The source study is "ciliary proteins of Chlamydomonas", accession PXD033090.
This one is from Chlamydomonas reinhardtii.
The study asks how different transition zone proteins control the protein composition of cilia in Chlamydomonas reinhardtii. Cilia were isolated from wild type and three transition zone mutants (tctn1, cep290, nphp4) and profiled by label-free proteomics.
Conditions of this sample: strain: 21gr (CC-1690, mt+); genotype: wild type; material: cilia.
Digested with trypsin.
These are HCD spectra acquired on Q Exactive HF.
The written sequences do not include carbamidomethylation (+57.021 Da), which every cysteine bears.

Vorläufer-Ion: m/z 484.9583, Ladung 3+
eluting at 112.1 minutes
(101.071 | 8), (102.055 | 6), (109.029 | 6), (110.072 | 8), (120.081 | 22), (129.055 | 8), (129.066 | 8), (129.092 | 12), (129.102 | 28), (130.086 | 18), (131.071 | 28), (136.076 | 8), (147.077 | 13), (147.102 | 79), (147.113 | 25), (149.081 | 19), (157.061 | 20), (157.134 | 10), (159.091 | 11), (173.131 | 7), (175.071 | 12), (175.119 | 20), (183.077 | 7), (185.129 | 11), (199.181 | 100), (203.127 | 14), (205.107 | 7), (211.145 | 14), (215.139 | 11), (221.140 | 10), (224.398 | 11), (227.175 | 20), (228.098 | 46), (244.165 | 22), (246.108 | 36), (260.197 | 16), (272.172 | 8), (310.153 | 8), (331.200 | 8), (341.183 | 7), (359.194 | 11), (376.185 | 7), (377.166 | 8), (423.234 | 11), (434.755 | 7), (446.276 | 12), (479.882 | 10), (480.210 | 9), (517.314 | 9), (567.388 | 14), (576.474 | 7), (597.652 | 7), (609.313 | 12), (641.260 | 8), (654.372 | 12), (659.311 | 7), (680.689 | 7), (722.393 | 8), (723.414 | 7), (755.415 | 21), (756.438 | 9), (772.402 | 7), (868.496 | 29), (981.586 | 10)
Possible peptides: {"IISSAILTHAWLK": "99%"}
Modifications: none
Calculated monoisotopic mass: 1451.8500 Da
Error: +2.1 ppm
Share of listed intensity explained: 45%
Protein match: 1,3-beta-glucan synthase (CHLRE_03g198200v5, A0A2K3DYT3)
Organism: Chlamydomonas reinhardtii
Observed mass: 1451.853 Da
Ions assigned: y1 147.113; y2 260.197; y3 446.276; y4 517.314; y5 654.372; y6 755.415; y7 868.496; y7(2+) 434.755; y8 981.586; b2 227.175; y1-H2O 129.102; y1-NH3 130.086; a2 199.181; internal-SSA-H2O 228.098; internal-SSA 246.108; internal-THA 310.153; internal-ISSA 359.194; internal-LTHA 423.234; immonium H 110.072; immonium W 159.091